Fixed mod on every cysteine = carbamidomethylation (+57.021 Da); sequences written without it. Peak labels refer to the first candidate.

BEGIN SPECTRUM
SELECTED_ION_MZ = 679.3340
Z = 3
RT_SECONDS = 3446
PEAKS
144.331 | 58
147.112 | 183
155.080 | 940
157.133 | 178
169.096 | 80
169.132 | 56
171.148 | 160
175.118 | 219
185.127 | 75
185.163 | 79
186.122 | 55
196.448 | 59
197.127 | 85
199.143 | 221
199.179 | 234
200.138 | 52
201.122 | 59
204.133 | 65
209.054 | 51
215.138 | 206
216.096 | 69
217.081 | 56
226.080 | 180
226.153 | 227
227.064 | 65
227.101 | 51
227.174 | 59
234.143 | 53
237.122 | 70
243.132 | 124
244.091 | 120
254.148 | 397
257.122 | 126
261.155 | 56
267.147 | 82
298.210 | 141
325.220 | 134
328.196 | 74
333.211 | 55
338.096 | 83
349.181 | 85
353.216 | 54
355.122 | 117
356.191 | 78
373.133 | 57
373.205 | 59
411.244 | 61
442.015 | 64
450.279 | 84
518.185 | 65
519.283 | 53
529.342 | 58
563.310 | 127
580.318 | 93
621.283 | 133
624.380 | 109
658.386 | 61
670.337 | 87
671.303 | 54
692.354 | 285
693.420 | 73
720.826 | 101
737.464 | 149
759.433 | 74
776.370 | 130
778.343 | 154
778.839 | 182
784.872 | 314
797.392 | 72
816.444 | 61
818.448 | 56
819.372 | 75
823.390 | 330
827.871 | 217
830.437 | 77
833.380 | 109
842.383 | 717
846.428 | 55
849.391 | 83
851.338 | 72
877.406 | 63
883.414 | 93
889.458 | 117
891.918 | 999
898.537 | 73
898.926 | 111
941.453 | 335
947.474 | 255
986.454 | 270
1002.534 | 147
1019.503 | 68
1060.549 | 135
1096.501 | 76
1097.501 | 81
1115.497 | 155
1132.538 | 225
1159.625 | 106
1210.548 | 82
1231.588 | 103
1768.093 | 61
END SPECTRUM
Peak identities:
147.112 → y1 +K
450.279 → y3 +FR
797.392 → y6 +MSE
1210.548 → y10
784.872 → y13^2 +TTR
842.383 → y14^2 +D
891.918 → y15^2 +V
941.453 → y16^2 +V
155.080 → b2 +GP
254.148 → b3 +V
353.216 → b4 +V
670.337 → b7 +DTT
833.380 → y14-H2O^2
720.826 → b14-NH3^2
226.153 → a3
325.220 → a4
Call: GPVVDTTRPNSDMSEFRK, probability 0.99
Molecular formula: C85H138N26O30S
Calculated monoisotopic mass: 2034.9793 Da
Matched intensity: 35%
Cleavages seen: 9 of 17
From protein: NAD-dependent protein deacylase sirtuin-5, mitochondrial (sirt5b, A0AAU7YGC7)
Protein's organism: Sparus aurata
Observed mass: 2034.980 Da
Residues the ladder does not order: G1-P2, P9-D12, M13-E15, F16-R17
Probable second peptide in the scan: ENEYMETISSR (2+, m/z 679.80): y1 175.118, b2 244.091, y3 349.181, b3 373.133, y5 563.310, y6 692.354, y7 823.390, y8 986.454, y9 1115.497

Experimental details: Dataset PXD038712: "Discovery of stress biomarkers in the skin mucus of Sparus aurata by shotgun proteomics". Species sampled: Sparus aurata. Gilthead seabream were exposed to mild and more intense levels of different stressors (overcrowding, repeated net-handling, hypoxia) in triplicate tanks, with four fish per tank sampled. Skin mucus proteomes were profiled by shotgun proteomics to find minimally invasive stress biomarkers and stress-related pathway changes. Experimental condition: material: skin mucus; treatment: hypoxia. Proteolysis: trypsin. Data acquired on Q Exactive.